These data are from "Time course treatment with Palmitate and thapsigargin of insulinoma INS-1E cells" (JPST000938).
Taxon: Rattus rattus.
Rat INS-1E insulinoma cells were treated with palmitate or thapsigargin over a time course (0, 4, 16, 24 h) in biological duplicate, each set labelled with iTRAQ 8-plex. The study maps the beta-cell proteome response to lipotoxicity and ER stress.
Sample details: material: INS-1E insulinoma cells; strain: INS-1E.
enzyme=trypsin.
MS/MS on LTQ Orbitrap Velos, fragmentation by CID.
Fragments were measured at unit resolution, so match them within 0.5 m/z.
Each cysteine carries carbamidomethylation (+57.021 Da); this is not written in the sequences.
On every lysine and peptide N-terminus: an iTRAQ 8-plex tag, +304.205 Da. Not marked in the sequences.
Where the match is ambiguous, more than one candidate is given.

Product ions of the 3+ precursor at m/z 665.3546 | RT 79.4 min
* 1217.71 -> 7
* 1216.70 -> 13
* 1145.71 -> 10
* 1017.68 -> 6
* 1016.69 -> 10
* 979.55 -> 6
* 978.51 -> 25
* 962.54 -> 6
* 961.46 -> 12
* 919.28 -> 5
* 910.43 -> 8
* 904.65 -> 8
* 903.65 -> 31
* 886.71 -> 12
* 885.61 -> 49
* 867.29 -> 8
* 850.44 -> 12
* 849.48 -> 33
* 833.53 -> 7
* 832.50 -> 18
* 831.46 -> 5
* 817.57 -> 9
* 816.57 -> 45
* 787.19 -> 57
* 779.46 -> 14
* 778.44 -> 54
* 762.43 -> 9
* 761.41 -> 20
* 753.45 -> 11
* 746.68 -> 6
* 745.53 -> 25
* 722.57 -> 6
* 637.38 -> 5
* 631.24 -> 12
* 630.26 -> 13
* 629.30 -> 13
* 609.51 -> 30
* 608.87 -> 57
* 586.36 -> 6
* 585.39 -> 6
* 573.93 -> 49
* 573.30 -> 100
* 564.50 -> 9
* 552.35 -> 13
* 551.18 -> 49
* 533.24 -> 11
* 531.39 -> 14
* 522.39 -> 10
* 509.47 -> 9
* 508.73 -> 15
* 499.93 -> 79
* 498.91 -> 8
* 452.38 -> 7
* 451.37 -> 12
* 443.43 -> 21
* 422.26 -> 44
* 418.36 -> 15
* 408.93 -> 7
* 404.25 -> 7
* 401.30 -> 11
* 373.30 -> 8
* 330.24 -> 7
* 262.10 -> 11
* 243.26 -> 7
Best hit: ILDVASLEALNECSR
Estimated confidence: confident, 99%
Mods: only the fixed ones
Molecular formula: C77[13C]7H144N23[15N]O29S
Monoisotopic mass: 1993.0457 Da
Explained intensity: 75%
Residues whose order the peaks leave open: D3-V4, L10-N11, S14-R15
Labelled peaks:
mz,ion
262.10,y2
373.30,b4++
404.25,y3-H2O
418.36,b1
422.26,y3
499.93,b7-H2O++
531.39,b2
533.24,y4-H2O
551.18,y4
552.35,y4 isotope
564.50,b8-H2O++
573.30,b8++
608.87,b9++
722.57,b11++
745.53,b4
746.68,b4 isotope
761.41,y6-NH3
762.43,y6-NH3 isotope
778.44,y6
779.46,y6 isotope
787.19,b12++
816.57,b5
817.57,b5 isotope
831.46,y7-H2O
849.48,y7
850.44,y7 isotope
867.29,b13++
885.61,b6-H2O
886.71,b6-H2O isotope
903.65,b6
904.65,b6 isotope
961.46,y8-NH3
962.54,y8-NH3 isotope
978.51,y8
979.55,y8 isotope
1016.69,b7
1017.68,b7 isotope
1145.71,b8
1216.70,b9
1217.71,b9 isotope